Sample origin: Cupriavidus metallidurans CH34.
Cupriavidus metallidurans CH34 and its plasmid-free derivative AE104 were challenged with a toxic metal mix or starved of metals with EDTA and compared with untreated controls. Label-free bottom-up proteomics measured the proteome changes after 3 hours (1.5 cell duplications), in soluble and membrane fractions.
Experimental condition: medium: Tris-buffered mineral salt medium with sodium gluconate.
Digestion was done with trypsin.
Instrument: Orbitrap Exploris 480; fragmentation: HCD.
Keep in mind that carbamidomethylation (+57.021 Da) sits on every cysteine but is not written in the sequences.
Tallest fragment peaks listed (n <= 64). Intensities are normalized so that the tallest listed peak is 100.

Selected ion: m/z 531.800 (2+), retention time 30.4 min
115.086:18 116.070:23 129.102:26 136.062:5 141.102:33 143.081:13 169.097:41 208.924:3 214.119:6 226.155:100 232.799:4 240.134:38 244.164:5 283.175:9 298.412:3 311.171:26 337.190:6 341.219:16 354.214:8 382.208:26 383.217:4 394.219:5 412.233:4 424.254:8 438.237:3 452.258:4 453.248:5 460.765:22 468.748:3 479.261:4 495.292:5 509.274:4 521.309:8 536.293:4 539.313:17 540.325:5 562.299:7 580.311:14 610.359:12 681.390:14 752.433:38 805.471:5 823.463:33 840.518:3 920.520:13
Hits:
1) AAPAAAAPTPKP [0.99]
PTMs: none
Molecular formula: C48H79N13O14
Monoisotopic mass: 1061.5869 Da
Bond coverage: 9 of 11
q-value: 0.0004
Protein: Histone-like DNA-binding protein (Rmet_4742, Q1LE22)
Residues: 117-128
Specificity: one end was not made by the enzyme
Residues the ladder does not order: P8-T9
Ion assignments: 226.155 [y2-H2O] | 169.097 [internal AP] | 752.433 [y8] | 240.134 [b3] | 141.102 [internal AP-CO] | 823.463 [y9] | 382.208 [b5] | 311.171 [b4] | 116.070 [y1] | 460.765 [y10++] | 115.086 [a2] | 539.313 [y5] | 341.219 [y3] | 681.390 [y7] | 920.520 [y10] | 143.081 [b2] | 610.359 [y6] | 283.175 [a4] | 354.214 [a5] | 521.309 [y5-H2O] | 424.254 [y4-H2O] | 214.119 [internal AAA] | 453.248 [b6] | 805.471 [y9-H2O] | 244.164 [y2] | 412.233 [y9++] | 479.261 [internal PAAAAP] | 452.258 [y10-NH3++]